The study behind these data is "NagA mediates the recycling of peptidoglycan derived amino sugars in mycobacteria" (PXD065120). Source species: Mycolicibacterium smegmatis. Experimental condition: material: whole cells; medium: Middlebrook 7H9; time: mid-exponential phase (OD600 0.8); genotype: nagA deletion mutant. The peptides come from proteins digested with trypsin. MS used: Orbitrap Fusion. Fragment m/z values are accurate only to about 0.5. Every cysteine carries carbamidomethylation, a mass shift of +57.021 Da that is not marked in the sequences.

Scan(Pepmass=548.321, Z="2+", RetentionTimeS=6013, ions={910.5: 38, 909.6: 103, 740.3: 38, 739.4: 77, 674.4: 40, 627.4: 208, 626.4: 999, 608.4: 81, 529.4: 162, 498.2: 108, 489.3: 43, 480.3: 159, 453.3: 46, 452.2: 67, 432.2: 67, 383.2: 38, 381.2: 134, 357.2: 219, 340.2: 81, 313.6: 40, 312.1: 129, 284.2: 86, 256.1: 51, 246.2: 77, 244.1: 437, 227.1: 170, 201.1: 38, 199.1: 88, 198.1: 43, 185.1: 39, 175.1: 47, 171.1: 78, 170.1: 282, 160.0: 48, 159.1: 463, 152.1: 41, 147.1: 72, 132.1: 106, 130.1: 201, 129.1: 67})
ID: WGLIPPWVK
Chance of being right: 0.99
Formula: C57H82N12O10
Theoretical neutral mass: 1094.6277 Da
Explained intensity: 60%
Neutral mass: 1094.627 Da
Order taken from the database: none
Assignments:
mz,ion
626.4,y5
244.1,b2
357.2,b3
627.4,y5 iso1
130.1,y1-NH3
227.1,b2-NH3
529.4,y4
909.6,y8
340.2,b3-NH3
608.4,y5-H2O
739.4,y6
246.2,y2
147.1,y1
432.2,y3
129.1,y1-H2O
452.2,b4-H2O
740.3,y6 iso1
910.5,y8 iso1